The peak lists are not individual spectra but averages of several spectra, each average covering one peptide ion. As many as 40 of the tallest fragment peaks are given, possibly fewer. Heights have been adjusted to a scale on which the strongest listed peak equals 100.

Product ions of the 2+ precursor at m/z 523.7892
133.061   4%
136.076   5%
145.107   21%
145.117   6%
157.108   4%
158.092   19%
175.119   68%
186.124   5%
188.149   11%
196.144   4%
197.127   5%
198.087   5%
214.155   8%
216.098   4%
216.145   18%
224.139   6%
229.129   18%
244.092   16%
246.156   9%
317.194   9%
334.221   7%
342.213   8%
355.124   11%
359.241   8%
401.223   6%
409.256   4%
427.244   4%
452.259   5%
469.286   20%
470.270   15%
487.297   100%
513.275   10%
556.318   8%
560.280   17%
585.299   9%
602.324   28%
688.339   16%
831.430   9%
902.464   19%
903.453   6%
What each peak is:
175.119: y(1) +R
246.156: y(2) +A
359.241: y(3) +L
487.297: y(4) +Q
602.324: y(5) +N[Deamidated]
831.430: y(7) +TQ
216.145: b(1) +[iTRAQ4plex]-A
317.194: b(2) +T
560.280: b(4) +QN[Deamidated]
688.339: b(5) +Q
157.108: y(1)-H2O
158.092: y(1)-NH3
229.129: y(2)-NH3
342.213: y(3)-NH3
469.286: y(4)-H2O
470.270: y(4)-NH3
585.299: y(5)-NH3
427.244: b(3)-H2O
188.149: a(1)
216.098: int QN[Deamidated]-CO
244.092: int QN[Deamidated]
145.107: intact tag
Best match: [iTRAQ4plex]-ATQN[Deamidated]QLAR
Certainty: very high, 99%
Other contenders: none close
Modifications: an iTRAQ 4-plex tag on the N-terminus and deamidation on N4
Calculated monoisotopic mass: 1045.5638 Da
Protein: ATP synthase subunit alpha, chloroplastic (atpA, P56757)
Protein positions: 406-413
Organism: Arabidopsis thaliana

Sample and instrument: Species sampled: Arabidopsis thaliana. The spectra were recorded with HCD fragmentation.